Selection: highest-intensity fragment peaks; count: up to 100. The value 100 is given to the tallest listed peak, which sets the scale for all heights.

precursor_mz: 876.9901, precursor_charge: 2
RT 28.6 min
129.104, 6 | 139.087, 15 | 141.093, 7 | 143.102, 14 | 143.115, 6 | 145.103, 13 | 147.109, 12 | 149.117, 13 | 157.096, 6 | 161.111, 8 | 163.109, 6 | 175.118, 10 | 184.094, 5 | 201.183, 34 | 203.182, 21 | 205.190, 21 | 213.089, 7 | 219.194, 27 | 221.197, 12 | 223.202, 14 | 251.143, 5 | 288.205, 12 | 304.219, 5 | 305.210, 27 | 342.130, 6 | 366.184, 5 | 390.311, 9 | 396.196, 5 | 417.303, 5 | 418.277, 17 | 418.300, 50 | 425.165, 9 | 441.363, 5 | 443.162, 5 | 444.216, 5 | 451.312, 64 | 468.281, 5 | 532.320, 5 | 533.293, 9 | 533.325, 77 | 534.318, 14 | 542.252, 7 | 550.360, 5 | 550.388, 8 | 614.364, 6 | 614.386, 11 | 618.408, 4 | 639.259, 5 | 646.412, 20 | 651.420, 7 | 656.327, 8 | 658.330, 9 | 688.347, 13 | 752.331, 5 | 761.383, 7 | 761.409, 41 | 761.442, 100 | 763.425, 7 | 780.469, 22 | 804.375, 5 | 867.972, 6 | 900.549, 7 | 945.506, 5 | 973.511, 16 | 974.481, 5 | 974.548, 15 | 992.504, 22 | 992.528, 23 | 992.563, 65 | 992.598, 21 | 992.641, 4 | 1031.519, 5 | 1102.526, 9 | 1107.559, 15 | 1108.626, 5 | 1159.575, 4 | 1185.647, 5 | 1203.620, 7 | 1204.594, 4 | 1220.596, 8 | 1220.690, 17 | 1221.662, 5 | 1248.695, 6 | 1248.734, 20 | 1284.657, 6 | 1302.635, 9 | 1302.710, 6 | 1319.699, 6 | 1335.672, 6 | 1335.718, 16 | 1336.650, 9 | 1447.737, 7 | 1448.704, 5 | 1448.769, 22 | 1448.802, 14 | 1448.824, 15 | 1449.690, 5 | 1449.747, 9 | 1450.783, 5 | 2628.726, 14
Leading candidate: [iTRAQ8plex]-IDIDPDETVK[iTRAQ8plex], probability 0.99
Modifications: an iTRAQ 8-plex tag on the N-terminus and an iTRAQ 8-plex tag on K10 | Chemical formula: C63[13C]14H129N17[15N]2O26 | Bond coverage: 7 of 9 | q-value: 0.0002 | Taxon: Felis catus | Observed mass: 1751.966 Da | Order taken from the database: P5-D6, E7-T8
Fragment annotation:
m/z 451.312: y1
m/z 550.388: y2
m/z 780.469: y4
m/z 992.563: y6
m/z 1220.690: y8
m/z 1335.672: y9
m/z 418.300: b1
m/z 533.325: b2
m/z 646.412: b3
m/z 761.442: b4
m/z 973.511: b6
m/z 1203.620: b8
m/z 974.548: y6-H2O
m/z 1284.657: b9-H2O
m/z 618.408: a3
m/z 342.130: internal-PDE
m/z 542.252: internal-PDETV

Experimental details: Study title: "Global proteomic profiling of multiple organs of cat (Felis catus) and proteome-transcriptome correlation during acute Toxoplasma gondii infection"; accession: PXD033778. The sample under study is from Felis catus. The sample: time: 7 days post-infection. The protein sample was treated with trypsin for digestion. Tandem mass spectra were obtained on TripleTOF 5600.